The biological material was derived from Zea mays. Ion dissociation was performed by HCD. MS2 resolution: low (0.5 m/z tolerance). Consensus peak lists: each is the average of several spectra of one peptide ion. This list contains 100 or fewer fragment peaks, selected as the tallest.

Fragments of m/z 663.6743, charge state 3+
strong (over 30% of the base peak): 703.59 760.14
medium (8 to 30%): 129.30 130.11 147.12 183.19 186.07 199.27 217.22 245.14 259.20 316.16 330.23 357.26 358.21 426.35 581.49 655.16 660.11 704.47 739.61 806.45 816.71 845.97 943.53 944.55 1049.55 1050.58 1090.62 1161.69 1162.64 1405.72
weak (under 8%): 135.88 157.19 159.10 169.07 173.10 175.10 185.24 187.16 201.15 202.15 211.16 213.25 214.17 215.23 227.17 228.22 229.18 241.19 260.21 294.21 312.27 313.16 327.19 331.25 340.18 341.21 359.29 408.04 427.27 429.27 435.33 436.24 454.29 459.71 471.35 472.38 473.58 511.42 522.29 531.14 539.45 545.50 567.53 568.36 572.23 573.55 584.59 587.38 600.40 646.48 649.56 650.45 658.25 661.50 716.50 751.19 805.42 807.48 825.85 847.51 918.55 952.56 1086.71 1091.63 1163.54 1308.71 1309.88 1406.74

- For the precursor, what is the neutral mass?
  (m/z − 1.00728) × 3 = 1988.001 Da.

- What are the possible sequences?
  GSNVLLPFAFHC(cam)TGMPIK [99%]

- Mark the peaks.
  147.12 -> y1; 241.19 -> b3-18; 259.20 -> b3; 330.23 -> a4; 357.26 -> y3; 454.29 -> b5-17; 545.50 -> y5; 581.49 -> y10^2+; 646.48 -> y6; 655.16 -> y11^2+; 703.59 -> y12^2+; 760.14 -> y13^2+; 806.45 -> y7; 816.71 -> y14^2+; 943.53 -> y8; 944.55 -> y8 isotope; 1090.62 -> y9; 1091.63 -> y9 isotope; 1161.69 -> y10; 1162.64 -> y10 isotope; 1308.71 -> y11; 1309.88 -> y11 isotope; 1405.72 -> y12; 1406.74 -> y12 isotope

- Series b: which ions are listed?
  b3.

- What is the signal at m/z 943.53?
  m/z 943.53 corresponds to y8, i.e. the last 8 residues (HCTGMPIK), charge 1+.

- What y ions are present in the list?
  y1, y3, y5, y6, y7, y8, y9, y10, y11, y12, y13 and y14.